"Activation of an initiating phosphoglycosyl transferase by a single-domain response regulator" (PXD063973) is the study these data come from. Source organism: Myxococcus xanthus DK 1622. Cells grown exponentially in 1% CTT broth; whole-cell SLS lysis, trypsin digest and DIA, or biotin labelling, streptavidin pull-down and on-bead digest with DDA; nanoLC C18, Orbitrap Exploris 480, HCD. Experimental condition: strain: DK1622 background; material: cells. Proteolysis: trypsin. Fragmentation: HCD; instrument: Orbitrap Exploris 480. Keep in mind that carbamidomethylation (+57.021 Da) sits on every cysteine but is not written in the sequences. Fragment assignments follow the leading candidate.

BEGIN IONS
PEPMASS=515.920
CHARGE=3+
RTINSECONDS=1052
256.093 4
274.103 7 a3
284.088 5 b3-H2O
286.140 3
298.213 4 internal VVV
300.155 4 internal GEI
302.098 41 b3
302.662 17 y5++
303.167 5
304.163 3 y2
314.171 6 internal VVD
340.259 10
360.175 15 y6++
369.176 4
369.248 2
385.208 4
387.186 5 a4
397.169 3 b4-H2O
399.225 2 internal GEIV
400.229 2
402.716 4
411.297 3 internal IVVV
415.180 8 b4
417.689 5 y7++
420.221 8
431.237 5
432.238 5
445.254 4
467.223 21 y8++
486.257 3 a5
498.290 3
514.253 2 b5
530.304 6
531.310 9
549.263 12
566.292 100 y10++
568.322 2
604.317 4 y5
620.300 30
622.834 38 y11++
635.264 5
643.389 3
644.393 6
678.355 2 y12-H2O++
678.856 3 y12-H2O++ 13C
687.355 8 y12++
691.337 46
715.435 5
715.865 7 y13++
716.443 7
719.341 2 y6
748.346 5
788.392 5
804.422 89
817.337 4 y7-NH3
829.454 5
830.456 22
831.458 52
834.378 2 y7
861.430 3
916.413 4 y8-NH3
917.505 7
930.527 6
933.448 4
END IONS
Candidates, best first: {"N[+0.9840]GEIVVVDDSGRER": "99%"}
Monoisotopic mass: 1544.7431 Da | Matched intensity: 46% | Protein match: DNA-directed RNA polymerase subunit beta' (rpoC, Q1D7U2) | Protein positions: 970-983 | Neutral mass: 1544.738 Da | Residues the ladder does not order: S10-R12, E13-R14